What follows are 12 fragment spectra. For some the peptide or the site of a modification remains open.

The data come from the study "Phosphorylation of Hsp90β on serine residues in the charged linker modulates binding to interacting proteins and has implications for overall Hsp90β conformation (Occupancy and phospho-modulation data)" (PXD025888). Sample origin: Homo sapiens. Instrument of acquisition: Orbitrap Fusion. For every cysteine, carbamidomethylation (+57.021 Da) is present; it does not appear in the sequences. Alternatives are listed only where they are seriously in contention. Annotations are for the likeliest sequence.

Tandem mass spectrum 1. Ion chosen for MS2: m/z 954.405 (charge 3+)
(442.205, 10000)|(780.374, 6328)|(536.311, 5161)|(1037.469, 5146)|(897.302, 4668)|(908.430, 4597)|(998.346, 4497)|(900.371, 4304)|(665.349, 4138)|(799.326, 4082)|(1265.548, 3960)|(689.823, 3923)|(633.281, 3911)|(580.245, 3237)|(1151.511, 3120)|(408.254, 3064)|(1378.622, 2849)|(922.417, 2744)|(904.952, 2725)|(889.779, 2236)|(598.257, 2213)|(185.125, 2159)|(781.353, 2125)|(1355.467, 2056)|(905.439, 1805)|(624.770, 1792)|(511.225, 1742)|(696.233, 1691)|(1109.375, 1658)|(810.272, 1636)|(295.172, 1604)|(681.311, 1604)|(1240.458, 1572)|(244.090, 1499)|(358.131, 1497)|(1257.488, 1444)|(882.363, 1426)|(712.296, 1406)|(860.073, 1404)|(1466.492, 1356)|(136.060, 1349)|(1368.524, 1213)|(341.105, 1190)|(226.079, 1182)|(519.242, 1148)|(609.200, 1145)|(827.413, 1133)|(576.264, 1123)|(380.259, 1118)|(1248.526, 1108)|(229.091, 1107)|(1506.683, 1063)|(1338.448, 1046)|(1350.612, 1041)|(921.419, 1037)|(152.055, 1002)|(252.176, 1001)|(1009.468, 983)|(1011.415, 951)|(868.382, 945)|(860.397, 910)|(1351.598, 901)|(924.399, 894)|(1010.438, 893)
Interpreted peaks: y1 185.125, y3 442.205, y4 609.200, y5 696.233, y6 810.272, y7 897.302, y8 998.346, y10 1240.458, y11 1355.467, b2 295.172, b3 408.254, b4 536.311, b5 665.349, b6 780.374, b7 908.430, b8 1037.469, b8(2+) 519.242, b9 1151.511, b9(2+) 576.264, b10 1265.548, b10(2+) 633.281, b11 1378.622, b11(2+) 689.823, b12 1506.683, b14(2+) 868.382, y4-H3PO4 511.225, y5-H3PO4 598.257, y6-H3PO4 712.296, y7-H3PO4 799.326, y8-H3PO4 900.371, y9-NH3 1109.375, y11-H3PO4 1257.488, y11-NH3 1338.448, y12-NH3 1466.492, b10-NH3 1248.526, b10-NH3(2+) 624.770, b11-NH3(2+) 681.311, a3 380.259, a8 1009.468, int(NN) 229.091, int(DQ) 244.090, int(ENN) 358.131
Peptide candidates:
  R(+10.01)QLQEDQENNLQDNQTSNSS(+79.97)PCR(+10.01) (confident, 99%)
Chemical formula: C94[13C]12H174N31[15N]8O49PS | Source protein: PHD finger protein 3 (PHF3, Q92576) | Order not fixed by the main ion series: R1-Q2, P21-C22

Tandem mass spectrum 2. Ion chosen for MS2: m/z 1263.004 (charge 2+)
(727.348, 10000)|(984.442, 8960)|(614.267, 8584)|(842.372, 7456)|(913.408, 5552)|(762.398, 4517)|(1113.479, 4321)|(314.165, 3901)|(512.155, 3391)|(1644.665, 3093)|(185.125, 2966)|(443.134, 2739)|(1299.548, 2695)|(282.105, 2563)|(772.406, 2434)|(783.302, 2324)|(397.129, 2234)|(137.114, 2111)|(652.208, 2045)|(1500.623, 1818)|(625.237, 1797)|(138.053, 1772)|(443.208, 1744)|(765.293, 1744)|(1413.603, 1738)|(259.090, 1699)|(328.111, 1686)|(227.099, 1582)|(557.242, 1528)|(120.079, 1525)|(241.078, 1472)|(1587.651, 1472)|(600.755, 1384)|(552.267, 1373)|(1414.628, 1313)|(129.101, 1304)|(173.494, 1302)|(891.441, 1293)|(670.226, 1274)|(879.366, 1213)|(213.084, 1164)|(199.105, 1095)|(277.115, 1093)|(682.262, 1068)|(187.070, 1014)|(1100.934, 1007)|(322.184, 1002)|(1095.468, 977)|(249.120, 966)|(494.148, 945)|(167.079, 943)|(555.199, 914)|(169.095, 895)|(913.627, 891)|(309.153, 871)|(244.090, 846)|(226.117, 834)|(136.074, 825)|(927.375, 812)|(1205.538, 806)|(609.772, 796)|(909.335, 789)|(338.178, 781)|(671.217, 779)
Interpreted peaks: y1 185.125, y2 314.165, y3 443.208, y4 557.242, y5 614.267, y6 727.348, y7 842.372, y8 913.408, y9 984.442, y10 1113.479, y11 1299.548, y12 1413.603, y13 1500.623, y14 1587.651, y15 1644.665, y16(2+) 879.366, y10-H2O 1095.468, b6-H3PO4 555.199, b7-H3PO4 670.226, b8-H3PO4 783.302, b10-H3PO4 927.375, int(AD) 187.070, int(PD) 213.084, int(EE-H2O) 241.078, int(NE) 244.090, int(EE) 259.090, int(PDD) 328.111, int(PDDD) 443.134, y12+i 1414.628
Peptide candidates:
  SAS(+79.97)PDDDLGSSNWEAADLGNEER(+10.01) (fairly confident, 85%)
  S(+79.97)ASPDDDLGSSNWEAADLGNEER(+10.01) (doubtful, 15%)
Same sequence; the site is what is uncertain.
Chemical formula: C92[13C]6H148N25[15N]4O47P | Source protein: Small acidic protein (SMAP, O00193) | Order not fixed by the main ion series: S1-D7

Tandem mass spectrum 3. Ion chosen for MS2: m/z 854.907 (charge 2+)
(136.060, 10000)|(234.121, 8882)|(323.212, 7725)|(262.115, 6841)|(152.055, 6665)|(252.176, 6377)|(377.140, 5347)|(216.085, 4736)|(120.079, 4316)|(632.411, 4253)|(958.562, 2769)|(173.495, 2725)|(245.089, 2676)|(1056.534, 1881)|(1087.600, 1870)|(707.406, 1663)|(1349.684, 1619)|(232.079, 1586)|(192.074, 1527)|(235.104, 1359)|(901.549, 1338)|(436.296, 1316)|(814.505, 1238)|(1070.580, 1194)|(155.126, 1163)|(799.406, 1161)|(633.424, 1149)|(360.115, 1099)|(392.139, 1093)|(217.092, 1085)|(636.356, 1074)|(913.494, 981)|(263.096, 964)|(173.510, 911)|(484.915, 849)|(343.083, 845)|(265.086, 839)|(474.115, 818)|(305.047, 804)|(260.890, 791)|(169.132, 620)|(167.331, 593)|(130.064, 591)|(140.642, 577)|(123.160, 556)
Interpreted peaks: y1 155.126, y2 252.176, y3 323.212, y4 436.296, y6 632.411, y7 799.406, y10 1056.534, b2 262.115, b3 377.140, y8-H3PO4 814.505, y9-H3PO4 901.549, y10-H3PO4 958.562, y11-H3PO4 1087.600, y13-H3PO4 1349.684, b2-NH3 245.089, b3-NH3 360.115, a2 234.121, int(FD-CO) 235.104, int(FD) 263.096, int(DFE) 392.139, imm(F) 120.079, y6+i 633.424
Peptide candidates:
  NFDFEGSLS(+79.97)PVIAPK(+8.01) (confident, 99%)
Chemical formula: C69[13C]6H114N15[15N]2O26P | Source protein: Anaphase-promoting complex subunit 1 (ANAPC1, Q9H1A4) | Order not fixed by the main ion series: N1-F2, F4-E5, G6-L8, P10-V11

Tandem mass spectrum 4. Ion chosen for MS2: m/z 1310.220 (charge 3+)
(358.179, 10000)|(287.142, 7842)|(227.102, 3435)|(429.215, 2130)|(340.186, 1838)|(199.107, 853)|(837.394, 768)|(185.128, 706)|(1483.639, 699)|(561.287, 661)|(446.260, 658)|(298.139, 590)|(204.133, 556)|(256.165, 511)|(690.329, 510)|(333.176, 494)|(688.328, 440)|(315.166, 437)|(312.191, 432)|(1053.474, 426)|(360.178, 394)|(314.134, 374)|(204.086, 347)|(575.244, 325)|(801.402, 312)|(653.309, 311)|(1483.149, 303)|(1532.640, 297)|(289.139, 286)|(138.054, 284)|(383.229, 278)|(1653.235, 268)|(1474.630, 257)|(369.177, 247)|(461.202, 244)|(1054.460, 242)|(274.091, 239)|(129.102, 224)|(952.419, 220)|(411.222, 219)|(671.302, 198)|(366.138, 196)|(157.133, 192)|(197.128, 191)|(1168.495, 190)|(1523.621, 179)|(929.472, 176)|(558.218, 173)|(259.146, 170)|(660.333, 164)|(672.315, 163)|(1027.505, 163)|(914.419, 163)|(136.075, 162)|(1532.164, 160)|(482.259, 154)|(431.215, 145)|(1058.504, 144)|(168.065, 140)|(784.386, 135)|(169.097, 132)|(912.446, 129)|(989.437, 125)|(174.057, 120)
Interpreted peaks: y2 204.133, y3 333.176, y4 446.260, y5 561.287, y6 690.329, y7 837.394, y8 952.419, y9 1053.474, y10 1168.495, b1 174.057, b2 287.142, b3 358.179, b4 429.215, y1-H2O 129.102, y3-H2O 315.166, y6-H2O 672.315, a2 259.146, int(IA-CO) 157.133, int(AP) 169.097, int(IA) 185.128, int(PT) 199.107, int(PE) 227.102, int(IAA) 256.165, int(APE) 298.139, int(IPT) 312.191, int(PTD) 314.134, int(PEI) 340.186, int(AAPE) 369.177, int(APEI) 411.222, int(PTDF) 461.202, int(PTDFN) 575.244, int(PEIPTD) 653.309, int(PTDFNL) 688.328, y9+i 1054.460
Peptide candidates:
  (+42.01)-MIAAPEIPTDFNLLQES(+79.97)ETHFS(+79.97)SDTDFEDIEGK (doubtful, 20%)
  (+42.01)-MIAAPEIPTDFNLLQESETHFS(+79.97)S(+79.97)DTDFEDIEGK (doubtful, 20%)
  (+42.01)-MIAAPEIPTDFNLLQES(+79.97)ETHFSS(+79.97)DTDFEDIEGK (doubtful, 20%)
  (+42.01)-MIAAPEIPTDFNLLQESET(+79.97)HFS(+79.97)SDTDFEDIEGK (doubtful, 10%)
Same sequence; the site is what is uncertain.

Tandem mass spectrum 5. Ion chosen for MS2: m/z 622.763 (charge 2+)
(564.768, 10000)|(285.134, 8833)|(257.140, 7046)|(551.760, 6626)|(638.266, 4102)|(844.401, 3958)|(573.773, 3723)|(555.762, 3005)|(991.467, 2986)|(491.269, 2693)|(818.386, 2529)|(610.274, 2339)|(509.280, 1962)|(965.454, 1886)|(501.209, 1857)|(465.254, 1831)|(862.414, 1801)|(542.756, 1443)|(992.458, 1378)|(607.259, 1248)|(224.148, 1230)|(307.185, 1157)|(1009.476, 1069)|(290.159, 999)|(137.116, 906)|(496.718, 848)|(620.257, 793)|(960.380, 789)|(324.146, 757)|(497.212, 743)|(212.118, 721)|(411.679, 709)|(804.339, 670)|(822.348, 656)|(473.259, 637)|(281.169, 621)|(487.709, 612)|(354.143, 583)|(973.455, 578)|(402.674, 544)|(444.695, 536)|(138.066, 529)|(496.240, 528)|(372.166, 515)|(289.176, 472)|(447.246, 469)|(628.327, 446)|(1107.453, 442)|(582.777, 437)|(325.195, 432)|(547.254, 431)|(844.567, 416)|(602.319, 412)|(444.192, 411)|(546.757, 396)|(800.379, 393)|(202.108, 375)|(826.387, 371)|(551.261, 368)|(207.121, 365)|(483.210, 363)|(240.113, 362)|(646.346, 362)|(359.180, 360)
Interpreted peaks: y5 607.259, y8 960.380, y9 1107.453, b2 285.134, b3 372.166, b4 501.209, b5 638.266, b7 822.348, b7(2+) 411.679, y1-H2O 137.116, y2-H3PO4 224.148, y3-H3PO4 325.195, y5-H3PO4 509.280, y6-H3PO4 646.346, y8-H3PO4 862.414, y9-H3PO4 1009.476, b5-H2O 620.257, b7-H2O 804.339, b7-H2O(2+) 402.674, b9-H3PO4(2+) 496.718, a2 257.140, a5 610.274, p-H3PO4(2+) 573.773, int(SEH) 354.143, b9-H3PO4(2+)+i 497.212
Peptide candidates:
  HFSEHPSTS(+79.97)K(+8.01) (fairly confident, 95%)
Chemical formula: C44[13C]6H74N13[15N]2O20P | Source protein: 17S U2 SnRNP complex component HTATSF1 (HTATSF1, O43719) | Order not fixed by the main ion series: P6-S7, T8-K10

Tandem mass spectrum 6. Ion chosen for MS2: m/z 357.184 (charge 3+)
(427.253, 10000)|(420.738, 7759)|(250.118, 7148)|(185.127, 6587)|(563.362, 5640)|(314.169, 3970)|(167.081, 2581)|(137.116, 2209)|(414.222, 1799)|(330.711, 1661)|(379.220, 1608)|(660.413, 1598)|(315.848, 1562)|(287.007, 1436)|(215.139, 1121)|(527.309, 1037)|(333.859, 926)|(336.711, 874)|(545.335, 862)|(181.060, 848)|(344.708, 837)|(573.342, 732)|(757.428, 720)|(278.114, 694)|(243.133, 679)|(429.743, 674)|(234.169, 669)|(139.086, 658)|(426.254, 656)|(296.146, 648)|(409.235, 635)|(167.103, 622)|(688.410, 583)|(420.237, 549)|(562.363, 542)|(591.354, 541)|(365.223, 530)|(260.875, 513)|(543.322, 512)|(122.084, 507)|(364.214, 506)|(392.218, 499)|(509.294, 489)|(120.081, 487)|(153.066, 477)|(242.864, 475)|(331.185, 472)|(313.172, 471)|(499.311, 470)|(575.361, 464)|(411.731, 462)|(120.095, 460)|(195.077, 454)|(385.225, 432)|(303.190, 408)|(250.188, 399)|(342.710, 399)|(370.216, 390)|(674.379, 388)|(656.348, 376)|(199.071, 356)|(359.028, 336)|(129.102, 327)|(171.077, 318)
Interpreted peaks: y1 185.127, y2 314.169, y3 427.253, y4 563.362, y5 660.413, y5(2+) 330.711, b2 243.133, y6-H3PO4(2+) 365.223, y7-H3PO4(2+) 429.743, a2 215.139, int(PK(+8.01)) 234.169
Peptide candidates:
  IES(+79.97)PK(+8.01)LER(+10.01) (confident, 99%)
Chemical formula: C30[13C]12H75N6[15N]6O17P | Source protein: Heat shock protein 105 kDa (HSPH1, Q92598) | Order not fixed by the main ion series: I1-E2

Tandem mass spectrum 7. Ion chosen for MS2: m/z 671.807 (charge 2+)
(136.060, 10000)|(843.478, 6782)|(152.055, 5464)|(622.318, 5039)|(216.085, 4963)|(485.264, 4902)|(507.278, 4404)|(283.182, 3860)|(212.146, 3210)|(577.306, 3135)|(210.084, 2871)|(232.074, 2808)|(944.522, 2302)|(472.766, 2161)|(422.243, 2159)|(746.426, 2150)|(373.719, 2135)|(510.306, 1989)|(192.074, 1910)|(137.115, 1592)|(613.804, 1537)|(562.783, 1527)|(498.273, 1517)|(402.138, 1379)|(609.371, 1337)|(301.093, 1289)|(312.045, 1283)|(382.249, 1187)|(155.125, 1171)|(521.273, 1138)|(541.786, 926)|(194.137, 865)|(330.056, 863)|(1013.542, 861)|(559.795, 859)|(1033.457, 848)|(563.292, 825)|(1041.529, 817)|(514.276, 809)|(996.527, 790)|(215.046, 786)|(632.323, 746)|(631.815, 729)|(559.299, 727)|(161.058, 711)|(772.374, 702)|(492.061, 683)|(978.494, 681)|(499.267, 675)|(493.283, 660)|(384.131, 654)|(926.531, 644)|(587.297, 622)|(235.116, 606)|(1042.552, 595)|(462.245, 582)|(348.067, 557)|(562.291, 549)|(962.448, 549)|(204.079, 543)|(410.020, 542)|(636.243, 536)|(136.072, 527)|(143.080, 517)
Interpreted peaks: y1 155.125, y2 212.146, y3 283.182, y4 382.249, y5 510.306, y6 609.371, y7 746.426, y7(2+) 373.719, y8 843.478, y8(2+) 422.243, y9 944.522, y9(2+) 472.766, b2 232.074, y1-H2O 137.115, y2-H2O 194.137, y5-NH3 493.283, y9-H2O 926.531, y10-H3PO4 1013.542, y10-H3PO4(2+) 507.278, y11-H3PO4(2+) 587.297, b3-H3PO4 301.093, b4-H3PO4 402.138, b6-H3PO4 636.243, b9-H3PO4 962.448, b10-H3PO4 1033.457, a2 204.079, int(PH) 235.116, int(PHVQ) 462.245
Peptide candidates:
  ACS(+79.97)TPHVQVAGK(+8.01) (confident, 99%)
Chemical formula: C46[13C]6H88N15[15N]2O20PS | Source protein: Rho GTPase-activating protein 6 (ARHGAP6, O43182) | Order not fixed by the main ion series: A1-C2

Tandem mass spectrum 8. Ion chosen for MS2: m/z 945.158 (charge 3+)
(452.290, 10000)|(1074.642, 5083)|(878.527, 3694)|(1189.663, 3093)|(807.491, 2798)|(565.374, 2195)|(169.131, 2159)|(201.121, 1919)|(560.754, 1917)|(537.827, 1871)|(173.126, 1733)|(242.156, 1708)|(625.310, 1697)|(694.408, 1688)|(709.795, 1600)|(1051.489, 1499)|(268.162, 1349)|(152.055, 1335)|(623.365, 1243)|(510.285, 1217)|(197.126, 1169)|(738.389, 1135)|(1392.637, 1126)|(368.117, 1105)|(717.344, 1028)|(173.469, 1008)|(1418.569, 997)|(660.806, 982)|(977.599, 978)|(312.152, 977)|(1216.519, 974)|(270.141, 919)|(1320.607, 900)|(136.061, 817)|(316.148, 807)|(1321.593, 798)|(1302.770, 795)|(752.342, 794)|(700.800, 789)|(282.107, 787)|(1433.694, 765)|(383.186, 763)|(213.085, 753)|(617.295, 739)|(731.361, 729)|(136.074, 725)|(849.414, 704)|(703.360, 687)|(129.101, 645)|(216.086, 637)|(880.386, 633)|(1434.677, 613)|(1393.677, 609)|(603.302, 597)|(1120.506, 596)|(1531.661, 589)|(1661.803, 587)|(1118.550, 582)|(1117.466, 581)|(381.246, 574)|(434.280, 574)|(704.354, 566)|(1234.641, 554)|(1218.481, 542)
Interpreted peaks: y2 242.156, y4 452.290, y5 565.374, y6 694.408, y7 807.491, y8 878.527, y9 977.599, y10 1074.642, y10(2+) 537.827, y11 1189.663, y12 1302.770, b2 201.121, b3 368.117, b9 1117.466, b10 1216.519, b12 1418.569, b12(2+) 709.795, b13 1531.661, b15(2+) 880.386, y4-H2O 434.280, b3-H3PO4 270.141, b10-H3PO4 1118.550, b11-H3PO4(2+) 603.302, b12-H3PO4 1320.607, b12-H3PO4(2+) 660.806, b12-H2O(2+) 700.800, b13-H3PO4 1433.694, b13-H3PO4(2+) 717.344, b15-H3PO4 1661.803, a2 173.126, int(PV-CO) 169.131, int(PV) 197.126, int(PD) 213.085, int(PVA) 268.162, int(DPV) 312.152, int(SDI) 316.148, int(PVAL) 381.246, int(DPVA) 383.186, int(PVALE) 510.285, int(PVALEI) 623.365, b12-H3PO4+i 1321.593, b13-H3PO4+i 1434.677
Peptide candidates:
  SLS(+79.97)PDEER(+10.01)LVSDIIDPVALEIPLSK(+8.01) (fairly confident, 95%)
Chemical formula: C109[13C]12H204N23[15N]6O45P | Source protein: Telomere-associated protein RIF1 (RIF1, Q5UIP0) | Order not fixed by the main ion series: S1-L2, P4-L9, S11-D12, P22-L23, S24-K25

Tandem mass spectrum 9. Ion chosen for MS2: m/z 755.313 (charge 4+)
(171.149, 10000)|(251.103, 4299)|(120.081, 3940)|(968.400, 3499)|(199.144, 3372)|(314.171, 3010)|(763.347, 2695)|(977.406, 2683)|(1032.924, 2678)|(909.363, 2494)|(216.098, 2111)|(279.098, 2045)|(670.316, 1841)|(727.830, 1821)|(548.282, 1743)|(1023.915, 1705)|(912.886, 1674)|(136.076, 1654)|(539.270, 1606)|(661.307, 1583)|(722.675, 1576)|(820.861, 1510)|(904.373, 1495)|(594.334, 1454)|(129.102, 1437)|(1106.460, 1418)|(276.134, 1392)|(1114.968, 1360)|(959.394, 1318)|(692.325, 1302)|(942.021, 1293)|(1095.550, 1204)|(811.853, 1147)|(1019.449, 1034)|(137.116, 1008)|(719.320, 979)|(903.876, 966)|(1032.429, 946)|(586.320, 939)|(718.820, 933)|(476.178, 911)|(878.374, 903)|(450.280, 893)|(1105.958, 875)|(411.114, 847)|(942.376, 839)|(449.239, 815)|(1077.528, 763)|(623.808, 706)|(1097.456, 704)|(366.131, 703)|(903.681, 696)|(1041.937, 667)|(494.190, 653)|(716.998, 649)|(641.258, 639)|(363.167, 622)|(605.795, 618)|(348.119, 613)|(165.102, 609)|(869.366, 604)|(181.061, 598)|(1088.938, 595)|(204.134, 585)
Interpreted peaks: -
Peptide candidates: no peptide assigned

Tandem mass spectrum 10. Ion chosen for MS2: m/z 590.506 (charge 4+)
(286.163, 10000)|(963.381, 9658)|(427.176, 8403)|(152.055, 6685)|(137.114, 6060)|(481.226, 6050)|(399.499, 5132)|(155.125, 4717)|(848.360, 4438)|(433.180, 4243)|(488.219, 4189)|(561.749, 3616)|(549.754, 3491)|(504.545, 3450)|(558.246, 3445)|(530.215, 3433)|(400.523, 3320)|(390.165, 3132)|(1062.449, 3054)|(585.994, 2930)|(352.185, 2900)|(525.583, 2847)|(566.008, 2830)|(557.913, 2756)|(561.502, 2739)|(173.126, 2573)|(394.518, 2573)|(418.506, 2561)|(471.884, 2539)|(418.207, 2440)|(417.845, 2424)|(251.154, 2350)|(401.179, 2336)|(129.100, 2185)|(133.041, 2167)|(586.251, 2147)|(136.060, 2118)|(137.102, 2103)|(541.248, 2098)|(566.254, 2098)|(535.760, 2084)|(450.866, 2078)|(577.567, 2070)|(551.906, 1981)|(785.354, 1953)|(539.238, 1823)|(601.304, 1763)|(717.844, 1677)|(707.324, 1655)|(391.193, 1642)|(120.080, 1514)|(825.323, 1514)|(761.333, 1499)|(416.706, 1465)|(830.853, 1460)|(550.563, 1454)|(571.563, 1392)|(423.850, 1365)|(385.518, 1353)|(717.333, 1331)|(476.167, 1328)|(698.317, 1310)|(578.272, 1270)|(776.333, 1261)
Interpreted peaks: y1 155.125, y2 286.163, y4 488.219, y5 601.304, y6 761.333, y7 848.360, y8 963.381, y9 1062.449, b8(2+) 530.215, b9(3+) 399.499, b10(3+) 433.180, b12(3+) 504.545, y1-H2O 137.114, b4-H3PO4(2+) 251.154, b6-H3PO4(2+) 352.185, b7-H3PO4(2+) 416.706, b8-H3PO4(2+) 481.226, b9-H3PO4(2+) 549.754, b12-H3PO4(2+) 707.324, b14-H3PO4(2+) 830.853, p-H3PO4(4+) 566.008, p-H2O(4+) 585.994, int(DSCI) 476.167, imm(C(cam)) 133.041, p-H3PO4(4+)+i 566.254, p-H2O(4+)+i 586.251
Peptide candidates:
  R(+10.01)R(+10.01)VS(+79.97)SDEEHTVDSCISDMK(+8.01) (leaning, 65%)
  R(+10.01)R(+10.01)VSS(+79.97)DEEHTVDSCISDMK(+8.01) (doubtful, 35%)
Same sequence; the site is what is uncertain.
Source protein: Ubiquitin carboxyl-terminal hydrolase 34 (USP34, Q70CQ2)

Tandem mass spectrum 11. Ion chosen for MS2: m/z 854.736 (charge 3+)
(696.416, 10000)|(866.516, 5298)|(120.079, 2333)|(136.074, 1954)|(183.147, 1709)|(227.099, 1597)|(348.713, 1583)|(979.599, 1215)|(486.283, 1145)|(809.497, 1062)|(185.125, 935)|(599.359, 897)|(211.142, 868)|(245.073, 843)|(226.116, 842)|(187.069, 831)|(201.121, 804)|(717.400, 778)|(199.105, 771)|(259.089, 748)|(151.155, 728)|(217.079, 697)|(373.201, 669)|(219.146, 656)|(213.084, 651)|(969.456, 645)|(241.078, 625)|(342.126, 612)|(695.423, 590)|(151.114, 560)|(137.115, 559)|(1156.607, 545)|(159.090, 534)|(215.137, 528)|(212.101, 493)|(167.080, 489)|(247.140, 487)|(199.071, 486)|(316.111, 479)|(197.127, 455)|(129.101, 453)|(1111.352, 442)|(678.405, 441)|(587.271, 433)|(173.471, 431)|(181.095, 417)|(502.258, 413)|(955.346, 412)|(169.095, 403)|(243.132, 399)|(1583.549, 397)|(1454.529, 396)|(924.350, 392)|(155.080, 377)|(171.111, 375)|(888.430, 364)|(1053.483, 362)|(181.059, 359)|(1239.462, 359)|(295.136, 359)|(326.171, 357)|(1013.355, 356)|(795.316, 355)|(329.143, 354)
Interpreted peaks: -
Peptide candidates: not identified

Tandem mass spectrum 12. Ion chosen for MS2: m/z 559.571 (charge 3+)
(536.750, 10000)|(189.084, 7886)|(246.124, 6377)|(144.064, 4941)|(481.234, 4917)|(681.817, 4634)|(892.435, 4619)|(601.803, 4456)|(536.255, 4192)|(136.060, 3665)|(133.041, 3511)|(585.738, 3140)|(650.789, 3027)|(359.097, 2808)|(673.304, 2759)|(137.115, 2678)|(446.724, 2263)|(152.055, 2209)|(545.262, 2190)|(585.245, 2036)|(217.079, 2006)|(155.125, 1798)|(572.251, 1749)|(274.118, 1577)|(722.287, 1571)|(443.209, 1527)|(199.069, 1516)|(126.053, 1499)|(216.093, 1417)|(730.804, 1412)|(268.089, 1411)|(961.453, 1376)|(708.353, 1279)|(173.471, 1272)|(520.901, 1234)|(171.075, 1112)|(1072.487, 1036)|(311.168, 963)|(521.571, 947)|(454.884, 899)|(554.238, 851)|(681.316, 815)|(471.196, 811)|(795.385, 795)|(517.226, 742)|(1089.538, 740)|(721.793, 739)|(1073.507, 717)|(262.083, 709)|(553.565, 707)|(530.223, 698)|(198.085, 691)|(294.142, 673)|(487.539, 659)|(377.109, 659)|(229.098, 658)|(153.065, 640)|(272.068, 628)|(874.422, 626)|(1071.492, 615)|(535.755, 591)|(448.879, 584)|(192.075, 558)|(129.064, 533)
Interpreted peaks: y1 155.125, y3 443.209, y4 572.251, y5 708.353, y6 795.385, y7 892.435, y7(2+) 446.724, y8(2+) 530.223, y10(2+) 650.789, y11(2+) 730.804, y11(3+) 487.539, b2 217.079, b3 377.109, y1-H2O 137.115, y4-H2O 554.238, y7-H2O 874.422, y8-H3PO4 961.453, y8-H3PO4(2+) 481.234, y9-H3PO4(2+) 545.262, y9-H2O(2+) 585.245, y9-NH3(2+) 585.738, y10-H3PO4(2+) 601.803, y11-H3PO4(2+) 681.817, y11-H2O(2+) 721.793, y11-NH3(2+) 722.287, b2-H2O 199.069, b3-H2O 359.097, a2 189.084, p-H2O(3+) 553.565, int(CI-CO) 246.124, int(TC) 262.083, int(CI) 274.118, imm(C(cam)) 133.041
Peptide candidates:
  DTCIQS(+79.97)PSK(+8.01)ECQK(+8.01) (confident, 99%)
Chemical formula: C50[13C]12H106N15[15N]4O28PS2 | Source protein: Centromere protein C (CENPC, Q03188) | Order not fixed by the main ion series: D1-T2, I4-Q5, C11-Q12